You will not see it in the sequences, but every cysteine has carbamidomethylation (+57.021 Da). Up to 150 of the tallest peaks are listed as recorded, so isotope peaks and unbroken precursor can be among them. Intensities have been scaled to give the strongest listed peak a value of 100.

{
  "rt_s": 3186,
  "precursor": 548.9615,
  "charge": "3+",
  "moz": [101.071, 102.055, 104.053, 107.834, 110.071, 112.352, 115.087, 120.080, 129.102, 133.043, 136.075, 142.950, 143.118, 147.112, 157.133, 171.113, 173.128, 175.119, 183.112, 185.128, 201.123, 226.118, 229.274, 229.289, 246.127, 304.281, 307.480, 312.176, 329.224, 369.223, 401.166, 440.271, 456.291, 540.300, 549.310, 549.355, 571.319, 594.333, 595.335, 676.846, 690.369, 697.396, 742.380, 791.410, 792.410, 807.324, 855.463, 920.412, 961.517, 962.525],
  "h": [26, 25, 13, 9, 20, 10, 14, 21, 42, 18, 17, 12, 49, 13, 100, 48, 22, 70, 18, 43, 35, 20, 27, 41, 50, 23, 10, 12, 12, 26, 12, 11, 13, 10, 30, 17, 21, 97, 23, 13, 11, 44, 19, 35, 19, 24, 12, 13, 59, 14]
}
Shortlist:
- ALIGDDVGLTSYKHR, 0.99
PTMs: none; Mass error: -0.3 ppm; Matched intensity: 31%; Bond coverage: 7 of 14; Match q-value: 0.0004; Protein: Nuclear cap-binding protein subunit 3 (NCBP3, Q53F19); Residues: 317-331; Measured neutral mass: 1643.863 Da; Residues whose order the peaks leave open: A1-L2, I3-V7, G8-L9, S11-Y12
Peak assignments:
| m/z | ion |
|---|---|
| 110.071 | imm H |
| 136.075 | imm Y |
| 157.133 | a2 |
| 175.119 | y1 |
| 185.128 | b2 |
| 312.176 | y2 |
| 401.166 | internal IGDD |
| 440.271 | y3 |
| 690.369 | y5 |
| 791.410 | y6 |
| 792.410 | y6 isotope |
| 961.517 | y8 |
| 962.525 | y8 isotope |

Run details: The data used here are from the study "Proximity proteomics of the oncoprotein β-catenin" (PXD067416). The sample was taken from Homo sapiens. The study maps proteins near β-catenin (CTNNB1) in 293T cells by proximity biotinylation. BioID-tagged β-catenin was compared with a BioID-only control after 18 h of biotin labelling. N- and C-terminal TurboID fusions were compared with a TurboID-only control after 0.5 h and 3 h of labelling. Sample details: strain: HEK293T; material: cells, streptavidin pull-down of biotinylated proteins; treatment: biotin; dose: 500 µM biotin; time: 3 h biotin labelling; medium: DMEM with 10% fetal bovine serum. The protease here was trypsin. MS/MS on LTQ Orbitrap Velos, fragmentation by HCD.